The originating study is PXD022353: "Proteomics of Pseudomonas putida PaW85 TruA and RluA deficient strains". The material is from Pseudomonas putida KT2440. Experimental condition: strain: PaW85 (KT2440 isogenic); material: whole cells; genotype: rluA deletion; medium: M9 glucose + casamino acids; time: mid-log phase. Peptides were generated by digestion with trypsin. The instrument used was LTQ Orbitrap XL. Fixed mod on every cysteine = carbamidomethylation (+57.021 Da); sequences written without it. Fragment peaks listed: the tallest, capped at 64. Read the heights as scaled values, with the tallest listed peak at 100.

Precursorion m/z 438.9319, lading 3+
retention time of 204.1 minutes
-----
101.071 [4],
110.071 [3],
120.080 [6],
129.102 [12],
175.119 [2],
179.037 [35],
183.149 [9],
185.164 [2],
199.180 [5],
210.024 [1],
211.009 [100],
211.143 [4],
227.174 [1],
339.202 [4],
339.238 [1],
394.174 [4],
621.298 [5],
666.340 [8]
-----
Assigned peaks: 394.17 is y(3) +CSK; 621.30 is y(5) +NL; 227.17 is b(2) +LL; 129.10 is y(1)-H2O; 199.18 is a(2)
Proposed sequence: LLVLAALNLCSK (fairly confident)
Mods: only the fixed ones | Molecular formula: C59H107N15O16S | Calculated mass: 1313.7741 Da | Mass error: -0.2 ppm | Bonds covered: 3 of 11 | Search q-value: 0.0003 | Protein's organism: Pseudomonas putida | Order not fixed by the main ion series: V3-L7, N8-L9, C10-K12